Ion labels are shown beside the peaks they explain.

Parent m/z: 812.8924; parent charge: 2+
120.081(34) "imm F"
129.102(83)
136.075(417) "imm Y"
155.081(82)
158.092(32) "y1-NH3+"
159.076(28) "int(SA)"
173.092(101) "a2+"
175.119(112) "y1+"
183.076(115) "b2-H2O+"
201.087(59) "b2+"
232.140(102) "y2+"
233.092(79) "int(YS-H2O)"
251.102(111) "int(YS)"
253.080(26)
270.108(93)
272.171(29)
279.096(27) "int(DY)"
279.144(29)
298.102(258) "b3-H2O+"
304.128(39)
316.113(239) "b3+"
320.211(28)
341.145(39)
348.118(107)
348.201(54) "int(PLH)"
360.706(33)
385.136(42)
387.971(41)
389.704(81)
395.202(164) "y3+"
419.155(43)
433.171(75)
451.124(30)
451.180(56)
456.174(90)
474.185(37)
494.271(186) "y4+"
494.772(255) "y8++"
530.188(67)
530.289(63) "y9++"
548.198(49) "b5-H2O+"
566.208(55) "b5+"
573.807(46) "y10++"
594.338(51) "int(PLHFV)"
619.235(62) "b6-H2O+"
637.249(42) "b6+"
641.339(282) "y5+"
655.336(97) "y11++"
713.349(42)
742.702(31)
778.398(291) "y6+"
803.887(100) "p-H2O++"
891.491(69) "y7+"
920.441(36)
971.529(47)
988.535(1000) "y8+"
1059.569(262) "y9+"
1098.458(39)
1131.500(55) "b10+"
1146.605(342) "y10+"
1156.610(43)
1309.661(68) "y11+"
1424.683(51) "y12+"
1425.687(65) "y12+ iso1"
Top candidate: EADYSAPLHFVYGR
Probability: 99%
Chemical formula: C75H105N19O22
Monoisotopic mass: 1623.7682 Da
Mass error: +1.3 ppm
Cleavages seen: 12 of 13
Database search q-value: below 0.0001
Stretches of unproven order: E1-A2

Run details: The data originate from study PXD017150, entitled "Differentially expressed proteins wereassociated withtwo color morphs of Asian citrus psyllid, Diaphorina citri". Sample organism: Diaphorina citri. Proteolysis: trypsin. Data acquired on Q Exactive.